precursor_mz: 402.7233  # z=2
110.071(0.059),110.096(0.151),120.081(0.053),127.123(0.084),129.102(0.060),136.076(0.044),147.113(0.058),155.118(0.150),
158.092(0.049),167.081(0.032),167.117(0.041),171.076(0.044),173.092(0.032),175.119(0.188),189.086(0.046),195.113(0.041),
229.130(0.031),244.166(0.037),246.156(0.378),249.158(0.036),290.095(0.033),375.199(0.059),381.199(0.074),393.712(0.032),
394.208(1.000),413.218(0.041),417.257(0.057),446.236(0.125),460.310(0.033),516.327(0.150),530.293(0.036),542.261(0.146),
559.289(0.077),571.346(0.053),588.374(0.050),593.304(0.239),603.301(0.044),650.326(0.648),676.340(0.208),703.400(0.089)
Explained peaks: {"129.102": "y1-H2O", "147.113": "y1", "189.086": "a2", "394.208": "precursor-NH3 2+", "460.310": "y4", "571.346": "y5-NH3", "588.374": "y5", "703.400": "y6"}
Best candidate: TDQTIVK
Match probability: 90%
PTMs: none
Calculated monoisotopic mass: 803.4389 Da
Cleavages seen: 4 of 6
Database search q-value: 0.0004
Source protein: Alpha-2-macroglobulin domain protein (Amuc_1565, B2ULJ9)
Residues: 335-341
Taxon: Akkermansia muciniphila
Observed mass: 803.432 Da
Order not fixed by the main ion series: T4-V6

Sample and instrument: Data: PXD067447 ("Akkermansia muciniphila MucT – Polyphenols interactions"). The sample was taken from Akkermansia muciniphila ATCC BAA-835. Digested with trypsin. Instrument: Orbitrap Exploris 480 (fragmentation by HCD).